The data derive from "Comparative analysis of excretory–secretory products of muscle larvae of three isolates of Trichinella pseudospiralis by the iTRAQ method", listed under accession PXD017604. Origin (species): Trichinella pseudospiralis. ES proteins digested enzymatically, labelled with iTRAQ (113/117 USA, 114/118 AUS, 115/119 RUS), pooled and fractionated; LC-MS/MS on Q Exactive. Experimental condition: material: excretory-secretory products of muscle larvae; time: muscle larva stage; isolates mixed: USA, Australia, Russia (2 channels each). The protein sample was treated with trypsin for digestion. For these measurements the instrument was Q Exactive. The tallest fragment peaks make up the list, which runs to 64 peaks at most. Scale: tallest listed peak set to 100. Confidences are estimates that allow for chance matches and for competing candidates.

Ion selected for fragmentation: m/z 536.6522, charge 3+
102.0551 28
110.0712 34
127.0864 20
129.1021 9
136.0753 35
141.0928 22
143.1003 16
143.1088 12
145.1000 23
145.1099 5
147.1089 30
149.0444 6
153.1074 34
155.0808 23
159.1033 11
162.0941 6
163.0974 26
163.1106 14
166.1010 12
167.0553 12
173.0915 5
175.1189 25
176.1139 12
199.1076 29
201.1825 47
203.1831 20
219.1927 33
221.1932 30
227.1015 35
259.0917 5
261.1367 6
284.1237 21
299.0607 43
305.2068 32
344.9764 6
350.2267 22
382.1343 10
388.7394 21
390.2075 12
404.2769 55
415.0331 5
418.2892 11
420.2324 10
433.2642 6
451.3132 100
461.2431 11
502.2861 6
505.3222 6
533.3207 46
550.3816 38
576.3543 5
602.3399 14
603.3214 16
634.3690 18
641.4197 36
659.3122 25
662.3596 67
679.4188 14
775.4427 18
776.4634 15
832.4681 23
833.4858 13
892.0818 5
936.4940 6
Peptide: [+304.2054]-VEELGPEVK[+304.2054]
Conf.: 99%
Mods: an iTRAQ 8-plex tag on the N-terminus and an iTRAQ 8-plex tag on K9 | Theoretical neutral mass: 1606.9391 Da | Cleavages seen: 8 of 8 | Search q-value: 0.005 | Precursor neutral mass: 1606.935 Da
Fragment assignments:
451.3132: y1
662.3596: b3
404.2769: b1
533.3207: b2
550.3816: y2
305.2068: tag ion
102.0551: immonium E
832.4681: b5
388.7394: y4(2+)
284.1237: int. GPE
634.3690: a3
775.4427: b4
679.4188: y3
505.3222: a2